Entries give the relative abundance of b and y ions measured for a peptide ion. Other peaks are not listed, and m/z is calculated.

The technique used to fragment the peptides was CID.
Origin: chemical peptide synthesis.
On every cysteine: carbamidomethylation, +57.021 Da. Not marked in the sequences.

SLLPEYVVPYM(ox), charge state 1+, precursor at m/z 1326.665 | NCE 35
426.17 17 y3
525.24 17 y4
540.30 1 b5
624.31 1 y5
703.37 3 b6
787.37 2 y6
802.43 17 b7
901.50 100 b8
998.56 3 b9
1013.46 32 y8
1126.55 7 y9
1161.62 13 b10
1239.63 1 y10

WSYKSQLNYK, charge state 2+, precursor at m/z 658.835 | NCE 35
274.12 6 b2
310.18 13 y2
333.18 1 y5^2
390.69 1 b6^2
424.22 14 y3
437.18 5 b3
440.75 6 y7^2
447.23 2 b7^2
504.25 3 b8^2
522.28 48 y8^2
537.30 14 y4
565.28 5 b4
565.80 46 y9^2
585.78 17 b9^2
652.31 6 b5
665.36 4 y5
752.39 100 y6
780.37 6 b6
880.49 35 y7
893.45 11 b7
1007.49 12 b8
1043.55 29 y8
1130.58 11 y9
1170.56 14 b9

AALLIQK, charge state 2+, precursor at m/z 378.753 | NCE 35
143.08 23 b2
147.11 4 y1
256.17 14 b3
275.17 4 y2
307.72 25 y5^2
343.23 3 y6^2
369.25 17 b4
388.26 23 y3
482.33 6 b5
501.34 34 y4
610.39 9 b6
614.42 100 y5
685.46 5 y6

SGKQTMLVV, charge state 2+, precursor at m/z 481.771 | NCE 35
145.06 1 b2
201.11 1 b4^2
217.15 8 y2
273.16 4 b3
330.24 3 y3
373.70 11 b7^2
401.21 2 b4
409.74 6 y7^2
423.23 100 b8^2
438.25 1 y8^2
461.28 2 y4
502.26 3 b5
562.33 1 y5
633.30 7 b6
690.39 1 y6
746.39 26 b7
818.48 1 y7
845.45 12 b8

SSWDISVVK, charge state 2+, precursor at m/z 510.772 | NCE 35
147.11 4 y1
175.07 18 b2
246.18 6 y2
273.19 2 y5^2
345.25 7 y3
361.15 4 b3
423.74 95 y7^2
432.28 33 y4
467.26 14 y8^2
476.18 13 b4
545.37 21 y5
589.26 12 b5
660.39 63 y6
676.29 4 b6
775.36 4 b7
846.47 100 y7
874.43 12 b8
933.50 1 y8

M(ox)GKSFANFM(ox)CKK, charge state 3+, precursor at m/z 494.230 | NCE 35
138.11 1 y2^2
147.11 6 y1
167.08 1 b3^2
205.06 6 b2
210.60 1 b4^2
218.12 1 y3^2
275.21 4 y2
284.13 2 b5^2
291.64 6 y4^2
319.65 6 b6^2
333.16 20 b3
376.67 11 b7^2
420.19 14 b4
422.20 40 y6^2
435.24 26 y3
450.21 17 b8^2
457.71 22 y7^2
523.73 5 b9^2
531.25 18 y8^2
567.26 16 b5
574.77 100 y9^2
582.27 44 y4
638.30 57 b6
638.81 57 y10^2
667.32 61 y11^2
667.79 61 b11^2
729.34 34 y5
752.34 33 b7
843.39 15 y6
899.41 5 b8
914.42 3 y7
1046.44 3 b9
1061.49 1 y8
1148.52 1 y9
1206.47 2 b10